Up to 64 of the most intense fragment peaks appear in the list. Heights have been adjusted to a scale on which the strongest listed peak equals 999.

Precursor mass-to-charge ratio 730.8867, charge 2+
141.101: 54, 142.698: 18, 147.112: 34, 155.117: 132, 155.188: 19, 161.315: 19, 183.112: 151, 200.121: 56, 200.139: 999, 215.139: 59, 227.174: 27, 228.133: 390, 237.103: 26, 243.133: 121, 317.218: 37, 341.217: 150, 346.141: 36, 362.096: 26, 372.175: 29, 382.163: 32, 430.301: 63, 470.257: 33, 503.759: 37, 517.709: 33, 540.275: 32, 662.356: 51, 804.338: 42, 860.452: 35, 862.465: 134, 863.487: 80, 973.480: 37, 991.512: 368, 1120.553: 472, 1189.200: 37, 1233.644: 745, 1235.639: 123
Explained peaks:
m/z 147.112: y1 +K
m/z 317.218: y3 +VA
m/z 430.301: y4 +L
m/z 662.356: y6 +CE
m/z 862.465: y8 +SL
m/z 991.512: y9 +E
m/z 1120.553: y10 +E
m/z 1233.644: y11 +L
m/z 228.133: b2 +NI
m/z 341.217: b3 +L
m/z 470.257: b4 +E
m/z 200.139: a2
m/z 215.139: internal-LE-CO
m/z 227.174: internal-IL
m/z 243.133: internal-LE
m/z 346.141: internal-LCE
m/z 372.175: internal-LEE
Leading candidate: NILEESLCELVAK
Confidence: secure, 99%
Modified residues: none
Calculated monoisotopic mass: 1459.7592 Da
Precursor error: -0.3 ppm
Backbone bonds with an ion: 8 of 12
From protein: DNA-dependent protein kinase catalytic subunit (PRKDC, P78527)
Protein's organism: Homo sapiens

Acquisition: Source species: Homo sapiens. Conditions of this sample: strain: LS174T; material: colon epithelial cell line. Protease used: trypsin. Spectra from Q Exactive. Peaks come from MaxQuant's processed lists, in which most multiply charged fragments are given as 1+.